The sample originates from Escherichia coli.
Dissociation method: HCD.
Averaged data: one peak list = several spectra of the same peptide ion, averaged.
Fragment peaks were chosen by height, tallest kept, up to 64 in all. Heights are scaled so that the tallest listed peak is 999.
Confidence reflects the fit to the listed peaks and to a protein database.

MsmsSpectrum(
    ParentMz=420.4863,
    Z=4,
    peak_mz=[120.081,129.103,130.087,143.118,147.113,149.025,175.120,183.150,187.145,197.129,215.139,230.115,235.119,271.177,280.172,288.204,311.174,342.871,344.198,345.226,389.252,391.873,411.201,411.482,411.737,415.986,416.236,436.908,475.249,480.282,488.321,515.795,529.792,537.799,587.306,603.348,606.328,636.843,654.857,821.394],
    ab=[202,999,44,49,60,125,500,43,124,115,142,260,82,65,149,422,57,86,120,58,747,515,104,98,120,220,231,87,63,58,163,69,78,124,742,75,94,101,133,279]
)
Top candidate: ELKPHDRTVDVTIR, 0.99
Modified residues: none | Elemental formula: C72H123N23O23 | Monoisotopic mass: 1677.9162 Da | Matched intensity: 52% | Bond coverage: 9 of 13 | Protein's organism: Escherichia coli | Stretches of unproven order: E1-K3, R7-V9
Ion assignments: 175.12 y1, 215.14 a2, 235.12 int PH, 271.18 y2-NH3, 288.20 y2, 389.25 y3, 415.99 p-H2O^4, 416.24 p-H2O^4 isotope, 436.91 y11^3, 480.28 y8^2, 488.32 y4, 529.79 b9-H2O^2, 537.80 y9^2, 587.31 b10-H2O^2, 603.35 y5, 606.33 y10^2, 636.84 b11-H2O^2, 654.86 y11^2